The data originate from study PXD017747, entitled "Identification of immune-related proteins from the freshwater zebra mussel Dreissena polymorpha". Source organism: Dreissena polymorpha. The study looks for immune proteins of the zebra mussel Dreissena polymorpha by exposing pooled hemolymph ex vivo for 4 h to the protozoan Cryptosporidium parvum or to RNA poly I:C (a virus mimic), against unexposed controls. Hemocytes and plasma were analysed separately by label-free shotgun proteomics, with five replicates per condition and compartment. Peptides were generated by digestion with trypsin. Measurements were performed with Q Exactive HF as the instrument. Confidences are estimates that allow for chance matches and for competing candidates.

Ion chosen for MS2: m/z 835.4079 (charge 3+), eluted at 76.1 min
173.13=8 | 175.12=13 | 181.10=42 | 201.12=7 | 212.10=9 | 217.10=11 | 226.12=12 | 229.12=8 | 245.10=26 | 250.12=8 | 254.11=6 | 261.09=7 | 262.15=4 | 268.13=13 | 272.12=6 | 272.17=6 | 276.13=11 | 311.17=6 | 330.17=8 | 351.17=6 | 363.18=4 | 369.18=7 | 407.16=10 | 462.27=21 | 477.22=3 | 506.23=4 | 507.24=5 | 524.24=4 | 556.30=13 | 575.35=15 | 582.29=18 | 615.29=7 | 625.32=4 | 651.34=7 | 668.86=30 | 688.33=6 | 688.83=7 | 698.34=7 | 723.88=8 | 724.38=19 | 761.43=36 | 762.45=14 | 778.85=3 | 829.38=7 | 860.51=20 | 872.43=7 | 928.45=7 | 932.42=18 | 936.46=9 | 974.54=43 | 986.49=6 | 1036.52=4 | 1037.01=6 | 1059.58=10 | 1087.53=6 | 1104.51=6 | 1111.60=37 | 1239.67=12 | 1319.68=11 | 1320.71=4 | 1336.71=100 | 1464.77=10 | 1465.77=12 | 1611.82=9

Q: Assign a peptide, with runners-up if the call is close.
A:
- M(+15.99)PSTTVEMFQPQHNVWLSLSR (confidence 0.99)

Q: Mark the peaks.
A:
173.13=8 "int TV-CO" | 175.12=13 "y1" | 181.10=42 "b2-CH4SO" | 201.12=7 "int TV" | 212.10=9 "none" | 217.10=11 "a2" | 226.12=12 "int QP" | 229.12=8 "int VE" | 245.10=26 "b2" | 250.12=8 "none" | 254.11=6 "none" | 261.09=7 "int EM" | 262.15=4 "y2" | 268.13=13 "b3-CH4SO" | 272.12=6 "none" | 272.17=6 "none" | 276.13=11 "int FQ" | 311.17=6 "none" | 330.17=8 "int TVE" | 351.17=6 "none" | 363.18=4 "int PQH" | 369.18=7 "b4-CH4SO" | 407.16=10 "none" | 462.27=21 "y4" | 477.22=3 "int PQHN" | 506.23=4 "none" | 507.24=5 "none" | 524.24=4 "none" | 556.30=13 "y9^2" | 575.35=15 "y5" | 582.29=18 "none" | 615.29=7 "none" | 625.32=4 "none" | 651.34=7 "none" | 668.86=30 "y11^2" | 688.33=6 "none" | 688.83=7 "none" | 698.34=7 "b7-CH4SO" | 723.88=8 "y12-H2O^2" | 724.38=19 "y12-NH3^2" | 761.43=36 "y6" | 762.45=14 "none" | 778.85=3 "none" | 829.38=7 "none" | 860.51=20 "y7" | 872.43=7 "none" | 928.45=7 "none" | 932.42=18 "none" | 936.46=9 "y15^2" | 974.54=43 "y8" | 986.49=6 "none" | 1036.52=4 "y17^2" | 1037.01=6 "y17^2 isotope" | 1059.58=10 "none" | 1087.53=6 "none" | 1104.51=6 "none" | 1111.60=37 "y9" | 1239.67=12 "y10" | 1319.68=11 "y11-NH3" | 1320.71=4 "none" | 1336.71=100 "y11" | 1464.77=10 "y12" | 1465.77=12 "y12 isotope" | 1611.82=9 "none"

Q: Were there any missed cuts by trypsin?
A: It has none.

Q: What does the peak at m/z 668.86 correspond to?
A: That's y11^2 at m/z 668.86, in other words the last 11 residues (PQHNVWLSLSR), charge 2+.

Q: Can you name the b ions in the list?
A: b2.